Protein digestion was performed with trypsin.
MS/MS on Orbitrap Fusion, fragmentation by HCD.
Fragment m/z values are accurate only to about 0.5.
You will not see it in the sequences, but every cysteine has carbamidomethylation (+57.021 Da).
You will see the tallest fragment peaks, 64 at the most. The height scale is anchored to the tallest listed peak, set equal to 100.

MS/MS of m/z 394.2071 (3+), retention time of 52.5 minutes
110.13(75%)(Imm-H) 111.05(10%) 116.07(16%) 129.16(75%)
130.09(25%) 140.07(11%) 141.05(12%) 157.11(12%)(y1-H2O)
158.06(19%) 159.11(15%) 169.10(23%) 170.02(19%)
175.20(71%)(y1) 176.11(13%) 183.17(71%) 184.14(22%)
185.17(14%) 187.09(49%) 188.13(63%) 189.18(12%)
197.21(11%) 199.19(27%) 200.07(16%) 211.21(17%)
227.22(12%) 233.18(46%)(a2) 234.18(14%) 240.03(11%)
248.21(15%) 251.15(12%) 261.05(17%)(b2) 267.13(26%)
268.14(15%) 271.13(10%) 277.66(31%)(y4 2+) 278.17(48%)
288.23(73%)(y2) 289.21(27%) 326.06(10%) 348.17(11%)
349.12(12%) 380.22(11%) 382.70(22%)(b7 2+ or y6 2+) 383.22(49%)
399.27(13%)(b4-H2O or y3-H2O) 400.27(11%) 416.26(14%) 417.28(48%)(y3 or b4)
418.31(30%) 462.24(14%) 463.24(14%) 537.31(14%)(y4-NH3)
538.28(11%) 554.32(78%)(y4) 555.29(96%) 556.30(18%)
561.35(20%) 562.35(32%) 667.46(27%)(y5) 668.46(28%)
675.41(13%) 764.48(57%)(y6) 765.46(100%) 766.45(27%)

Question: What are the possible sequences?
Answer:
1. MEGVPLHEIR (secure)

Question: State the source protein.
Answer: Phospholipase B-like (AB1Y20_003905, A0AB34J7W7), residues 574 to 583 (shared; other genes: 1).